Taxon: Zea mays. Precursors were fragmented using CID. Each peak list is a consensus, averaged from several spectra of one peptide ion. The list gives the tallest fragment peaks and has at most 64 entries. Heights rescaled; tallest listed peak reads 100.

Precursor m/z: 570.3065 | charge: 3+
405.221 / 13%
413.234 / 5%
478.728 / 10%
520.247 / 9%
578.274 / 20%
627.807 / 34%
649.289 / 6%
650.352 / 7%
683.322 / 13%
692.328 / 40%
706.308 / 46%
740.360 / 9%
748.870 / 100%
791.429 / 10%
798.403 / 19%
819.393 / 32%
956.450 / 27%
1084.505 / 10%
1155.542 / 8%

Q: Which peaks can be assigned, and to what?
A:
- 405.22: y3 +MVR
- 520.25: y4 +N[+0.9840]
- 649.29: y5 +E
- 706.31: y6 +G
- 819.39: y7 +L
- 956.45: y8 +H
- 478.73: y8^2
- 1084.51: y9 +Q
- 1155.54: y10 +A
- 578.27: y10^2
- 627.81: y11^2 +V
- 692.33: y12^2 +E
- 748.87: y13^2 +L
- 798.40: y14^2 +V
- 683.32: y12-H2O^2
- 740.36: y13-NH3^2
- 413.23: int LEVA

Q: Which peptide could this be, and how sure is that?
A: LVLEVAQHLGEN[+0.9840]MVR (99%)

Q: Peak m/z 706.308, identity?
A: That's y6 at m/z 706.308, in other words the last 6 residues (GENMVR), charge 1+.

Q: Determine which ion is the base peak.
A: The signal at m/z 748.870 corresponds to y13^2, namely the last 13 residues (LEVAQHLGENMVR), charge 2+.